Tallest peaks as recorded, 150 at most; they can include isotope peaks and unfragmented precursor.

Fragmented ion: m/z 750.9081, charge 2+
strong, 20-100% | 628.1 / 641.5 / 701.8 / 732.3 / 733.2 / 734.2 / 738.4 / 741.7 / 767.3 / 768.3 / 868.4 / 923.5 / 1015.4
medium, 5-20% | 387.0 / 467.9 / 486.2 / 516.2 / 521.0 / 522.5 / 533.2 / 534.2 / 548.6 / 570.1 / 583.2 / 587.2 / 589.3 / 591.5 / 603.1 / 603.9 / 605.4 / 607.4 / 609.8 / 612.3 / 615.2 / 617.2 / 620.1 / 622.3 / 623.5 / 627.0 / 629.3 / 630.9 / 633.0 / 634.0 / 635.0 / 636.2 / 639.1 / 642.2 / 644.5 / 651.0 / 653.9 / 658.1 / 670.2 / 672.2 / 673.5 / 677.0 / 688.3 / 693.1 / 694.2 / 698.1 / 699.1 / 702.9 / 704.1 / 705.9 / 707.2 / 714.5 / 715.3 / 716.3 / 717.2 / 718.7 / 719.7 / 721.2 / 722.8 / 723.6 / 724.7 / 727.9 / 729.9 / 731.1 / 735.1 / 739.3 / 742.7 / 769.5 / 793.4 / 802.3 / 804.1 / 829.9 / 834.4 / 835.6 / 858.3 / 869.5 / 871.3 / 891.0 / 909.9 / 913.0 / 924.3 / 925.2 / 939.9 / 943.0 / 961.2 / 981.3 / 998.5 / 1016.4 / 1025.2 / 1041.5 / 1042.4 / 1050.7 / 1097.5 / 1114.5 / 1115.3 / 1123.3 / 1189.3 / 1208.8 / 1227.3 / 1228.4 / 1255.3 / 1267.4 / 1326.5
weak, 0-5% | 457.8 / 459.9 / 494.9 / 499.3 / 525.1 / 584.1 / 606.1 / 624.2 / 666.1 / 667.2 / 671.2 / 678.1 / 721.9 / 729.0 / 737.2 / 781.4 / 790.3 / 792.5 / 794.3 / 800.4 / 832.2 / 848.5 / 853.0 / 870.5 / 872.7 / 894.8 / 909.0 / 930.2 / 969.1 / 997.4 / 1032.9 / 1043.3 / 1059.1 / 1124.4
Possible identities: {"TVGEVM[Oxidation]TPSPLVVR": 0.99}
PTMs: oxidation on M6
Chemical formula: C65H113N17O21S
Precursor mass error: -0.1 ppm
Explained intensity: 20%
Cleavages seen: 6 of 13
Source protein: CBS domain-containing protein (KP509_19G055500, A0A8T2SMA7)
Residues: 189-202
Organism: Ceratopteris richardii
Measured neutral mass: 1499.802 Da
Residues whose order the peaks leave open: T1-V2, G3-E4, V5-M6, P10-R14
Fragment ions: 741.7 -> prec-H2O(2+); 767.3 -> y7; 868.4 -> y8; 1015.4 -> b10 or y9; 768.3 -> y7+i; 651.0 -> y12(2+); 716.3 -> b7-H2O; 1114.5 -> y10; 583.2 -> y5; 1115.3 -> y10+i; 717.2 -> b7-H2O+i; 615.2 -> b6-H2O; 387.0 -> b4; 670.2 -> y6; 584.1 -> y5+i

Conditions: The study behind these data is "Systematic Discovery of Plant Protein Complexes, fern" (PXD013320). The sample is from Ceratopteris richardii. Conditions of this sample: run type: fraction series; material: frond extract; extract: native extract, size exclusion chromatography. Peptides were generated by digestion with trypsin. Acquired on Orbitrap Fusion. Expect fragment mass errors of up to 0.5 m/z.